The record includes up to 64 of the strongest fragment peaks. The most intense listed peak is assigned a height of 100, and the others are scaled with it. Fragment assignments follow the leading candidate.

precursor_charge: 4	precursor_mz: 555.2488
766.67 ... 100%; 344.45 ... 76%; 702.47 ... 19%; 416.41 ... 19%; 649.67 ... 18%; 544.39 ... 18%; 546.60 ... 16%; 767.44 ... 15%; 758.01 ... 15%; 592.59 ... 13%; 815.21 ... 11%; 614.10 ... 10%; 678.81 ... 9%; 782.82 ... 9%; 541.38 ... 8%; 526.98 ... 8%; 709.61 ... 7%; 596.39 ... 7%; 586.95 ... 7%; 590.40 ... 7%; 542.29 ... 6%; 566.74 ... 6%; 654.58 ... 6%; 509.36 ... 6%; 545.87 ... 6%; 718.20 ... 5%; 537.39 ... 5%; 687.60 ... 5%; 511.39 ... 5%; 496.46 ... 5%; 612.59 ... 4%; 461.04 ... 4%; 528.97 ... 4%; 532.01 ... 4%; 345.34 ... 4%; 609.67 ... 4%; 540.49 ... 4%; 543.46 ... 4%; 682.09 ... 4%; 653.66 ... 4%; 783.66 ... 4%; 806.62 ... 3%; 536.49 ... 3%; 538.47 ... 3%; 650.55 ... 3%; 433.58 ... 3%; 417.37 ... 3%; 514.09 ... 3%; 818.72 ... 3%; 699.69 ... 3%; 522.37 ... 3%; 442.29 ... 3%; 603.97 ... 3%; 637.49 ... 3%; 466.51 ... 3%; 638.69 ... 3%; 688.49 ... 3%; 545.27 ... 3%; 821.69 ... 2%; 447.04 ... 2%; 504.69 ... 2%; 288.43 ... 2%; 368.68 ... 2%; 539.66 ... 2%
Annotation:
y5^2	344.45
y3	416.41
y3+i	417.37
b13^2	766.67
b14^2	815.21
Proposed peptides:
1. DGFKGDLC(+57.02)EHEENPC(+71.04)QLR, probability 0.40
2. other, probability 0.60

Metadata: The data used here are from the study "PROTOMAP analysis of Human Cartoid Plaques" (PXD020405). Sample organism: Homo sapiens. Sample details: material: carotid atherosclerotic plaque tissue; clinical group: carotid atherosclerosis; method: SDS-PAGE in-gel tryptic digest, label-free LC-MS/MS; fraction: gel band 4. For digestion, trypsin was used. The fragmentation method was CID. Fragments were measured at unit resolution, so match them within 0.5 m/z.